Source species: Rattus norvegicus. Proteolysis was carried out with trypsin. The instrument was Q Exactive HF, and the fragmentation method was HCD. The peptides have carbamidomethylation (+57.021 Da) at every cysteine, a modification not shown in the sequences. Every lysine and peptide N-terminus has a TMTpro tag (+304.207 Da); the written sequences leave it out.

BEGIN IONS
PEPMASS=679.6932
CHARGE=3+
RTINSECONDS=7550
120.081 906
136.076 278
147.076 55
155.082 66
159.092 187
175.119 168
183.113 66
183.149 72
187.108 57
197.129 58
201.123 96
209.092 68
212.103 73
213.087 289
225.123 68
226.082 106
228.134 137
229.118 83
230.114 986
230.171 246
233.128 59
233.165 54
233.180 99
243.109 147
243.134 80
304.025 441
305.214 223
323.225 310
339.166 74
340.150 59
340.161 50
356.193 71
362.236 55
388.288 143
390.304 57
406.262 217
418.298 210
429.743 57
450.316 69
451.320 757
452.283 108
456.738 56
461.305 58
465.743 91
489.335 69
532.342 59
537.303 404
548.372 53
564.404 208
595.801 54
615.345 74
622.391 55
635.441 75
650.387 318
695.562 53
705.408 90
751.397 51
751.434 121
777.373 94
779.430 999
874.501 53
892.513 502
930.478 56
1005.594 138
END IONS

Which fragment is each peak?
ion	m/z
y(2) +PN	230.114
b(1) +T	406.262
b(2) +M	537.303
b(3) +L	650.387
b(4) +E	779.430
b(5) +L	892.513
b(6) +L	1005.594
y(2)-H2O	212.103
y(2)-NH3	213.087
y(3)-H2O	340.161
b(5)-H2O	874.501
a(3)	622.391
a(4)	751.434
int LD-CO	201.123
int LE-H2O	225.123
int LN	228.134
int LD	229.118
int NQ	243.109
int LE	243.134
int LNQ	356.193
immonium F	120.081
cleaved tag	305.214

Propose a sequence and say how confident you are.
TMLELLNQLDGFQPN 0.99

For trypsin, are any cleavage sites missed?
Missed cleavages: none.